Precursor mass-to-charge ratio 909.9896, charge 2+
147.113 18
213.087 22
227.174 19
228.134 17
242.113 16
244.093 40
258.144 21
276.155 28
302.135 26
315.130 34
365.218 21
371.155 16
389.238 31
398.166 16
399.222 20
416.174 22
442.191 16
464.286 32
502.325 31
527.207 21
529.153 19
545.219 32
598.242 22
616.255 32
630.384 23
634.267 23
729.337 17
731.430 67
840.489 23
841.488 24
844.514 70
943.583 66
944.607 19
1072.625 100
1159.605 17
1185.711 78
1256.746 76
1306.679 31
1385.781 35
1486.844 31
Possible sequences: {"SSSATEALEVITQLLEK": 0.99}
Modifications: none
Chemical formula: C78H135N19O30
Mass error: +1.3 ppm
Matched intensity: 72%
Bonds covered: 13 of 16
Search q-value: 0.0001
Species: Psylliodes chrysocephalus
Precursor neutral mass: 1817.965 Da
Residues whose order the peaks leave open: S1-A4
Peak assignments: 147.113 = y1, 276.155 = y2, 389.238 = y3, 502.325 = y4, 630.384 = y5, 731.430 = y6, 844.514 = y7, 943.583 = y8, 1072.625 = y9, 1185.711 = y10, 1256.746 = y11, 1385.781 = y12, 1486.844 = y13, 634.267 = b7, 258.144 = y2-H2O, 244.093 = b3-H2O, 315.130 = b4-H2O, 416.174 = b5-H2O, 545.219 = b6-H2O, 616.255 = b7-H2O, 729.337 = b8-H2O, 227.174 = LL internal, 302.135 = ATE internal

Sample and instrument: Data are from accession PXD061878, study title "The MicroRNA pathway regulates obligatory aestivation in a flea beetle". The sample originates from Psylliodes chrysocephalus. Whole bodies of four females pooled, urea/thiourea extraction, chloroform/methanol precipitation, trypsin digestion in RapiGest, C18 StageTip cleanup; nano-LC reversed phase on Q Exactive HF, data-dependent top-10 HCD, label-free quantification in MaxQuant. Sample conditions: material: whole body, adult females (pool of 4). Proteins were proteolysed with trypsin. Frag. method: HCD.